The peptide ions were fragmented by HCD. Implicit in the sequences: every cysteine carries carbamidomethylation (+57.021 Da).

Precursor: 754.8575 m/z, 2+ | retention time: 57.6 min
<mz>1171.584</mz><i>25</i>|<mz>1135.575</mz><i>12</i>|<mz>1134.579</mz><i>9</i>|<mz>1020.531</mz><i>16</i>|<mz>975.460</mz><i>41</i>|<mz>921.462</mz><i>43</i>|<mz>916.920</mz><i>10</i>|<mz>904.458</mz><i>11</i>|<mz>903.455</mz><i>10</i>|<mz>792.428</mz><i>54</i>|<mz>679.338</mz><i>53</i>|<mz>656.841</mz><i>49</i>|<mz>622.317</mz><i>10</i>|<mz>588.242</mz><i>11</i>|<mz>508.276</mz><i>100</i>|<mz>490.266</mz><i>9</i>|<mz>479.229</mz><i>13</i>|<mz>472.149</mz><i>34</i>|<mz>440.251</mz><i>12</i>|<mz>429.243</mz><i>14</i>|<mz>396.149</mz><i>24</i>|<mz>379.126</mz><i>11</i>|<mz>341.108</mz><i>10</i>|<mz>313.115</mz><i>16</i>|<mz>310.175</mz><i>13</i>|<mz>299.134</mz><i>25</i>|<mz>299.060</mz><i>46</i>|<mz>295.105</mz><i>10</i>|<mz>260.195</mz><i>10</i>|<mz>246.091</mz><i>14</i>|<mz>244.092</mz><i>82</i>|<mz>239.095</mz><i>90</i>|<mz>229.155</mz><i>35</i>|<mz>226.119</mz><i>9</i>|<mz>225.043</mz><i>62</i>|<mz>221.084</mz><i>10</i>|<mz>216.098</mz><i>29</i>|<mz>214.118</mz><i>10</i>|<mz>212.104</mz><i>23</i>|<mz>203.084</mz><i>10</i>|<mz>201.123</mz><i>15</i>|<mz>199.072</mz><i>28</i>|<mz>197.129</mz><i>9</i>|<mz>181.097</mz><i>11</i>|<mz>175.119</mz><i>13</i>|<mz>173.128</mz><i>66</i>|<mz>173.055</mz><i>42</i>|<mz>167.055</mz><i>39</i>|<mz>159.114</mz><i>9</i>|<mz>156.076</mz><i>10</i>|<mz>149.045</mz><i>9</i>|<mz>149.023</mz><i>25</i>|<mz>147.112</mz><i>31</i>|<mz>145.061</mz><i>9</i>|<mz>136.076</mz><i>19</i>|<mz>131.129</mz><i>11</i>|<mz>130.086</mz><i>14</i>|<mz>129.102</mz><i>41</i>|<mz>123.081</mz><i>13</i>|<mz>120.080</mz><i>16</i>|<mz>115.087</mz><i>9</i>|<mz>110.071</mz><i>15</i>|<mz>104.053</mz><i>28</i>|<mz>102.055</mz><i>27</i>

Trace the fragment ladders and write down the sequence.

The precursor appears at m/z 754.8575 with charge 2+; its neutral mass is 1507.700 Da.

Start at 19.018 (water plus a proton) and follow the y series from the C-terminus:
y1 147.112: +128.094 = K
y2 310.175: +163.063 = Y
y4 508.276: +198.101 = perhaps P + T (order unknown)
y5 622.317: +114.041 = N
y6 679.338: +57.021 = G
y7 792.428: +113.090 = L/I
y8 921.462: +129.034 = E
y9 1020.531: +99.069 = V
y10 1134.579: +114.048 = N
Whole peptide (MH+) minus the last y ion: 374.13 = unidentified residues

b ladder (N-terminus first), start = proton (1.007):
b2 173.055: +172.048 = perhaps D + G (order unknown)
b3 244.092: +71.037 = A
b ion 588.242: +344.150 = unidentified residues

Given the precursor mass, the b ion at 244.092 and the y ion at 1134.579 break bonds that are 131.04 apart: M

These steps get as far as [172.048 Da]AMNVELGN[198.101 Da]YK, leaving the gaps open. L is written for L/I.

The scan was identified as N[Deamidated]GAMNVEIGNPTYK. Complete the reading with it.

N[Deamidated]G accounts for the 172.048 gap (calc. 172.048).
PT accounts for the 198.101 gap (calc. 198.100).
The whole peptide comes to 1507.698 Da, against 1507.700 measured.

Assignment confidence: 0.99
Annotated peaks: y1 147.112; y2 310.175; y4 508.276; y5 622.317; y6 679.338; y7 792.428; y8 921.462; y9 1020.531; y10 1134.579; b2 173.055; b3 244.092; b6 588.242; y1-H2O 129.102; y1-NH3 130.086; y4-H2O 490.266; y8-H2O 903.455; b5-NH3 472.149; a2 145.061; a3 216.098; Imm-E 102.055; Imm-M 104.053; Imm-Y 136.076; y8-H2O M+1 904.458; y10 M+1 1135.575